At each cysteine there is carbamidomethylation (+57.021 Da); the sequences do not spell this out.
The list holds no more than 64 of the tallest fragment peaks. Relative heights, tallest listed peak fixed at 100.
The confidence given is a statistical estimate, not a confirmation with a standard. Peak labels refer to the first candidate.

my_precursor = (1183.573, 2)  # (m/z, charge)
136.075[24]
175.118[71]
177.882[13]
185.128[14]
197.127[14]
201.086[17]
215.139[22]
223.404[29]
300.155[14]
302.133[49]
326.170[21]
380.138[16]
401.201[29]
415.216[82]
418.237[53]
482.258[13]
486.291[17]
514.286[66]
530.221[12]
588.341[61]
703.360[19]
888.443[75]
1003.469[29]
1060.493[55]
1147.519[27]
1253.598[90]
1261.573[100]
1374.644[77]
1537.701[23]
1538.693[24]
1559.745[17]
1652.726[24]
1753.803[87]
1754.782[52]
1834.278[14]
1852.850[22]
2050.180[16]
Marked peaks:
175.12	y1+ +R
418.24	y4+ +SGV
588.34	y6+ +AV
703.36	y7+ +D
888.44	y9+ +AN
1003.47	y10+ +N(+0.98)
1060.49	y11+ +G
1147.52	y12+ +S
1261.57	y13+ +N
1374.64	y14+ +L
1537.70	y15+ +Y
1652.73	y16+ +D
1753.80	y17+ +T
1852.85	y18+ +V
215.14	b2+ +LT
415.22	b4+ +EA
514.29	b5+ +V
197.13	b2-H2O+
326.17	b3-H2O+
486.29	a5+
201.09	int(EA)
300.16	int(EAV)
302.13	int(TEA)
401.20	int(TEAV)
136.08	Imm-Y
1538.69	y15+ isotope
Candidate peptides: {"LTEAVVTDYLNSGN(+0.98)ANDAVSGVR": "fairly confident, 95%"}
Mods: deamidation on N14; Bond coverage: 16 of 22; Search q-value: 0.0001; Species: Mus musculus; Residues the ladder does not order: L1-T2, E3-A4, A15-N16, A18-V19, S20-V22

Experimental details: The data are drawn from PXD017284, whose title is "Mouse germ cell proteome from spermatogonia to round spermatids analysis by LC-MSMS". The sample derives from Mus musculus. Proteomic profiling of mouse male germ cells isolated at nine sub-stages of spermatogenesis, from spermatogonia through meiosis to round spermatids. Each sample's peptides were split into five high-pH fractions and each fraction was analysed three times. Sample details: material: male germ cells; fraction: fraction 1. Protease: trypsin. MS instrument: Q Exactive HF | fragmentation: HCD.